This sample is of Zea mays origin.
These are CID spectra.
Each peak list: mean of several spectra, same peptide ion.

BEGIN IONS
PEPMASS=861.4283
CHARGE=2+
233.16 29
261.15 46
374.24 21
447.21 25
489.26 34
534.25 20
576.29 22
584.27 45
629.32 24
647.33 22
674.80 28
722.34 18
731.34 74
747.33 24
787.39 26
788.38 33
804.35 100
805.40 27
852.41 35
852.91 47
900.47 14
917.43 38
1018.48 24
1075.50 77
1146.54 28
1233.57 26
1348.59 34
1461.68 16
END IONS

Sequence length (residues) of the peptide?
Number of residues: 16.

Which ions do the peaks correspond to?
447.21 = y4+, 584.27 = y5+ +H, 747.33 = y6+ +Y, 804.35 = y7+ +G, 917.43 = y8+ +I, 1018.48 = y9+ +T, 1075.50 = y10+ +G, 1146.54 = y11+ +A, 1233.57 = y12+ +S, 1348.59 = y13+ +D, 674.80 = y13++, 261.15 = b2+ +FL, 374.24 = b3+ +I, 489.26 = b4+ +D, 576.29 = b5+ +S, 647.33 = b6+ +A, 805.40 = b8+ +GT, 1461.68 = b14+, 731.34 = b14++, 629.32 = b6-H2O+, 787.39 = b8-H2O+, 900.47 = b9-H2O+, 722.34 = b14-H2O++, 233.16 = a2+, 852.41 = precursor-H2O++, 852.91 = precursor-NH3++

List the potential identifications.
FLIDSAGTIGYHEGNK
Assignment confidence: confident, 99%
Competing matches: none

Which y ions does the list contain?
y4, y5, y6, y7, y8, y9, y10, y11, y12 and y13.

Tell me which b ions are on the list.
b2, b3, b4, b5, b6, b8 and b14.

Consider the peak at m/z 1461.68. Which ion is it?
At m/z 1461.68: b14+, corresponding to the first 14 residues (FLIDSAGTIGYHEG), charge 1+.

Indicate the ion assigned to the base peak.
The signal at m/z 804.35 is annotated y7+: the last 7 residues (GYHEGNK), charge 1+.